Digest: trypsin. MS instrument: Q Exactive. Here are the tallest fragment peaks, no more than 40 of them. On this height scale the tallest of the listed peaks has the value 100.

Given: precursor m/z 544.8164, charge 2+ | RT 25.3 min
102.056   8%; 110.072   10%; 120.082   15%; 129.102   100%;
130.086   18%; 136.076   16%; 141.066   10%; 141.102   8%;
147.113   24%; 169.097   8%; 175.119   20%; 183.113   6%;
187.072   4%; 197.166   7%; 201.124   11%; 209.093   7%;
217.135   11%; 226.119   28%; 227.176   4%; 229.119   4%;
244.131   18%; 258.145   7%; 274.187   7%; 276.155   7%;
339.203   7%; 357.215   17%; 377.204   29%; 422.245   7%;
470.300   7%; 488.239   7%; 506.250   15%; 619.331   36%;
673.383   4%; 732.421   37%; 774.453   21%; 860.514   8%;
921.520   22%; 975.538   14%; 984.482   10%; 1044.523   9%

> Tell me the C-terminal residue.
K = lysine.

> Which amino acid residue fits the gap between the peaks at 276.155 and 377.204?
The two peaks differ by 101.049; this matches threonine (T), residue mass 101.048.

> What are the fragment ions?
- 102.056: imm(E)
- 129.102: y_1-H2O
- 130.086: y_1-NH3
- 147.113: y_1
- 201.124: a_2
- 227.176: internal IL
- 229.119: b_2
- 244.131: internal DK
- 258.145: y_2-H2O
- 276.155: y_2
- 339.203: b_3-H2O
- 357.215: b_3
- 377.204: y_3
- 422.245: y_7-NH3++
- 470.300: b_4
- 488.239: y_4-H2O
- 506.250: y_4
- 619.331: y_5
- 732.421: y_6
- 860.514: y_7
- 975.538: y_8

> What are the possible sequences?
IDKILETEK (99%)

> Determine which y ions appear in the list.
y1, y2, y3, y4, y5, y6, y7 and y8.

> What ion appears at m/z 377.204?
Peak m/z 377.204 -> y_3: the last 3 residues (TEK), charge 1+.

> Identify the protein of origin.
Uncharacterized protein (HMPREF9195_02278, A0AA87TE09, Treponema medium), residues 26 to 34.